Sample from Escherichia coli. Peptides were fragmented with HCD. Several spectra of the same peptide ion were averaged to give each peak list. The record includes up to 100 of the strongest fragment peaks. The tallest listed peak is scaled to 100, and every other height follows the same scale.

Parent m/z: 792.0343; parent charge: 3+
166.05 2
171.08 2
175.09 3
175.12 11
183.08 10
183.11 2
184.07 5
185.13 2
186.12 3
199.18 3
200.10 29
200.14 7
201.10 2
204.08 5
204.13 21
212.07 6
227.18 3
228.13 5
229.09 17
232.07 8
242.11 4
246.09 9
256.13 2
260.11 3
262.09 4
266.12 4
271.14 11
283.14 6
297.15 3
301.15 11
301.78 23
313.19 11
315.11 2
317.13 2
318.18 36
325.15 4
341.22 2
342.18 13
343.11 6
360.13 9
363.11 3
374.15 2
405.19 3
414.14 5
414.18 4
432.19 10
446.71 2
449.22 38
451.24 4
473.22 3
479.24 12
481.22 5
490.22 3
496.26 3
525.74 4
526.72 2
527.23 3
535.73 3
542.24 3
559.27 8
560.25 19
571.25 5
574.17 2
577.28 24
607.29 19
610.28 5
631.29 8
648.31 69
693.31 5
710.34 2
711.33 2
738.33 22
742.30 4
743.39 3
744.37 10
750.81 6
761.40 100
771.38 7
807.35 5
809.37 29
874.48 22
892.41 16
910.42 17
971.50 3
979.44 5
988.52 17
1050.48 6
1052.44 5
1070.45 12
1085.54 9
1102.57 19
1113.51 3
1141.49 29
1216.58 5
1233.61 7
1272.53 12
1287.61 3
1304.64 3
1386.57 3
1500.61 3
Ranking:
#1 AQAAHQMATC[Carbamidomethyl]AMNNILAQMNGK (0.99)
PTMs: carbamidomethylation on C10 | Formula: C95H160N32O31S4 | Matched intensity: 85% | Protein match: Type II NADH:quinone oxidoreductase (ndh, P00393) | Protein's organism: Escherichia coli | Order taken from the database: A1-Q2, G21-K22
Marked peaks:
| m/z | ion |
|---|---|
| 204.13 | y2 |
| 318.18 | y3 |
| 449.22 | y4 |
| 577.28 | y5 |
| 648.31 | y6 |
| 761.40 | y7 |
| 874.48 | y8 |
| 988.52 | y9 |
| 1102.57 | y10 |
| 1233.61 | y11 |
| 1304.64 | y12 |
| 200.10 | b2 |
| 271.14 | b3 |
| 342.18 | b4 |
| 479.24 | b5 |
| 607.29 | b6 |
| 738.33 | b7 |
| 809.37 | b8 |
| 405.19 | b8^2 |
| 910.42 | b9 |
| 1070.45 | b10 |
| 535.73 | b10^2 |
| 1141.49 | b11 |
| 571.25 | b11^2 |
| 1272.53 | b12 |
| 1386.57 | b13 |
| 1500.61 | b14 |
| 750.81 | b14^2 |
| 807.35 | b15^2 |
| 186.12 | y2-H2O |
| 301.15 | y3-NH3 |
| 432.19 | y4-NH3 |
| 560.25 | y5-NH3 |
| 631.29 | y6-NH3 |
| 744.37 | y7-NH3 |
| 971.50 | y9-NH3 |
| 1085.54 | y10-NH3 |
| 1216.58 | y11-NH3 |
| 1287.61 | y12-NH3 |
| 183.08 | b2-NH3 |
| 325.15 | b4-NH3 |
| 892.41 | b9-H2O |
| 446.71 | b9-H2O^2 |
| 1052.44 | b10-H2O |
| 526.72 | b10-H2O^2 |
| 742.30 | b14-NH3^2 |
| 451.24 | a5 |
| 710.34 | a7 |
| 185.13 | int. LA |
| 199.18 | int. IL-CO |
| 200.14 | int. NI-CO |
| 201.10 | int. NN-CO |
| 204.08 | int. C[Carbamidomethyl]A-CO |
| 227.18 | int. IL |
| 228.13 | int. NI |
| 229.09 | int. NN |
| 232.07 | int. C[Carbamidomethyl]A |
| 246.09 | int. MN |
| 260.11 | int. QM |
| 262.09 | int. TC[Carbamidomethyl] |
| 266.12 | int. HQ |
| 313.19 | int. LAQ |
| 317.13 | int. AMN |
| 341.22 | int. NIL |
| 360.13 | int. MNN |
| 363.11 | int. C[Carbamidomethyl]AM |
| 374.15 | int. QMN |
| 473.22 | int. MNNI |
| 527.23 | b10-H2O^2 M+1 |